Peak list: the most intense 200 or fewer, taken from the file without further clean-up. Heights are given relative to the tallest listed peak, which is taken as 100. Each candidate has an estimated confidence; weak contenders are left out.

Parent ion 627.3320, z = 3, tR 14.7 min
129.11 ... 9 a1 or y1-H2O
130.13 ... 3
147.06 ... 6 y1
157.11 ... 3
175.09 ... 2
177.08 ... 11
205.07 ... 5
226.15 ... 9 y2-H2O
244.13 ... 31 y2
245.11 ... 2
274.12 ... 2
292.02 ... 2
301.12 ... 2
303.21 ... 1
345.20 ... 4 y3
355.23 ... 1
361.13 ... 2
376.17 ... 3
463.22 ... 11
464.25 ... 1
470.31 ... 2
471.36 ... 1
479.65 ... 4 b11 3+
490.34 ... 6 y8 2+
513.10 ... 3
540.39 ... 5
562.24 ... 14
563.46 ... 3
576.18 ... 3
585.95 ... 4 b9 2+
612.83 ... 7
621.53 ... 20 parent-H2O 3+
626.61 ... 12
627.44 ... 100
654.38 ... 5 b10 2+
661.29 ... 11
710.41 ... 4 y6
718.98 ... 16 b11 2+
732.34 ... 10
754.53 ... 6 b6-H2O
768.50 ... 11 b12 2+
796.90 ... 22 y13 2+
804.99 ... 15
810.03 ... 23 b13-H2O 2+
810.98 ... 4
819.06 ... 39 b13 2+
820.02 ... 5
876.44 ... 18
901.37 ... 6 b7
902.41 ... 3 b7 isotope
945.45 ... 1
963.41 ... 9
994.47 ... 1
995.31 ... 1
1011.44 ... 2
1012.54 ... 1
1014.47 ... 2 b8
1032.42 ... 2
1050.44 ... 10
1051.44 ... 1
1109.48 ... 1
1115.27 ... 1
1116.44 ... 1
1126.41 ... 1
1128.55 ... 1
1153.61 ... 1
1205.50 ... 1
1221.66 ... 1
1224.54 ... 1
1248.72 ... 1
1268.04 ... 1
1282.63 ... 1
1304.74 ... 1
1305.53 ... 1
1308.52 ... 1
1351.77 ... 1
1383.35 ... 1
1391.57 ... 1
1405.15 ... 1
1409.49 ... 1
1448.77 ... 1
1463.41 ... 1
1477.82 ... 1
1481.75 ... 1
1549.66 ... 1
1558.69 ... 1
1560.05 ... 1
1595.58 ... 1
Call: RMQLNEELRHEVTPK, very high
Modifications: none
Molecular formula: C79H134N26O25S
Theoretical neutral mass: 1878.9734 Da
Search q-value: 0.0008

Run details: Proteins were proteolysed with trypsin. Fragmentation: HCD; instrument: Orbitrap Fusion. The fragment scans are low resolution (about ±0.5 m/z).